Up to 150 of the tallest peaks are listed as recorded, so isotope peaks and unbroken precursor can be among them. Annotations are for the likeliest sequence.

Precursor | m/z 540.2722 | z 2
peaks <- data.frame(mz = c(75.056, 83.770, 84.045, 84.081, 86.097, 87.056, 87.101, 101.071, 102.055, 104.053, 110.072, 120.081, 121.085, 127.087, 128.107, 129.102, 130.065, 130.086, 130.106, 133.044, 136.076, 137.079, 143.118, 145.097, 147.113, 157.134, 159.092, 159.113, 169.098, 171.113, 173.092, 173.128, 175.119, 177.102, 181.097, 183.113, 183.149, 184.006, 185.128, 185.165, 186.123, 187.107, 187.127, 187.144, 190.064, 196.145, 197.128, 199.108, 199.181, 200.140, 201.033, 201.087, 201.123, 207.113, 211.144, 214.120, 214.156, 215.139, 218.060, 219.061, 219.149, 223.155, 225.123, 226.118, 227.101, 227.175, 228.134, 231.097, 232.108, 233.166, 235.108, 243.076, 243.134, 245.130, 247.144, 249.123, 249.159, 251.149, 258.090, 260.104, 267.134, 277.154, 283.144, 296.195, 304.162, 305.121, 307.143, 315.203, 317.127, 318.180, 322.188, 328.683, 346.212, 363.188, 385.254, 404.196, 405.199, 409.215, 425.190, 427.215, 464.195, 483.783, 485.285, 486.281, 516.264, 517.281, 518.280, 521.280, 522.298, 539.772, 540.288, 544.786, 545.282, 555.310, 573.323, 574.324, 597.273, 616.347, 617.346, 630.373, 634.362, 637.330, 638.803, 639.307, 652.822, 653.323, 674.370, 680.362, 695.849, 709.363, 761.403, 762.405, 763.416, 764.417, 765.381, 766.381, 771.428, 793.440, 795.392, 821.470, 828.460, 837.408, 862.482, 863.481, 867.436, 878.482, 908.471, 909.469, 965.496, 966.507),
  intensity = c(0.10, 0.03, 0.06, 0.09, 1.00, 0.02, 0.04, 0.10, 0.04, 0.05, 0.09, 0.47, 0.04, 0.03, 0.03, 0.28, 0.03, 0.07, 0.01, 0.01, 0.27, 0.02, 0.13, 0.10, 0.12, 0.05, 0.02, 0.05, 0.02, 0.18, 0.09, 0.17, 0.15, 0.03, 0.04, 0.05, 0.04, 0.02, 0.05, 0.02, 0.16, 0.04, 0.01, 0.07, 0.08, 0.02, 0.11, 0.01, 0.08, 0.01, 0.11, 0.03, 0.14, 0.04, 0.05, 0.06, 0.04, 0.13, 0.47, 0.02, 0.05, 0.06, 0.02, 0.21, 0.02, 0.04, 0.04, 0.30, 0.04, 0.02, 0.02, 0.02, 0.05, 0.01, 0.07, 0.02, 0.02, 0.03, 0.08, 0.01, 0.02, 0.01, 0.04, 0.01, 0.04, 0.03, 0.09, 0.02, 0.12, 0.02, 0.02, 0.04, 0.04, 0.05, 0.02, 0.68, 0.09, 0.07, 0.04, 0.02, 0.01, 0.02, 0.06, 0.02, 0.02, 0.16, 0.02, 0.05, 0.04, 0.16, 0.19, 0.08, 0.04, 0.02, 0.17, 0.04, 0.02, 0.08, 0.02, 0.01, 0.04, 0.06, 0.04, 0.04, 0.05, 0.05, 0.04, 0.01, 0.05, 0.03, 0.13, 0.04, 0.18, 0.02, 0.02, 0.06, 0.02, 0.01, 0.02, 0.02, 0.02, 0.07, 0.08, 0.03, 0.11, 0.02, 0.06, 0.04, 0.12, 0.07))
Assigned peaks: 175.119 y_1 +R, 322.188 y_2 +F, 409.215 y_3 +S, 522.298 y_4 +I, 637.330 y_5 +D, 766.381 y_6 +E, 837.408 y_7 +A, 243.134 b_2 +EL, 225.123 b_2-H2O, 102.055 a_1, 215.139 a_2, 84.045 E-H2O immonium, 86.097 L/I immonium, 120.081 F immonium, 87.101 L/I immonium isotope, 121.085 F immonium isotope
Potential peptides:
- ELAEDISFR [99%]
Formula: C47H74N12O17; Calculated monoisotopic mass: 1078.5295 Da; Precursor mass error: +0.3 ppm; Bond coverage: 7 of 8; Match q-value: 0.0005; Source protein: Transcription initiation factor TFIID subunit 6 (PSYICH_LOCUS10616, A0A9P0GH81); Position in protein: 38-46; Measured neutral mass: 1078.530 Da

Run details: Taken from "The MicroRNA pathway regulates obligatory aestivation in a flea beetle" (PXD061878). Taxon: Psylliodes chrysocephalus. Peptides were produced with trypsin as the protease. MS2 spectra: HCD, acquired on Q Exactive.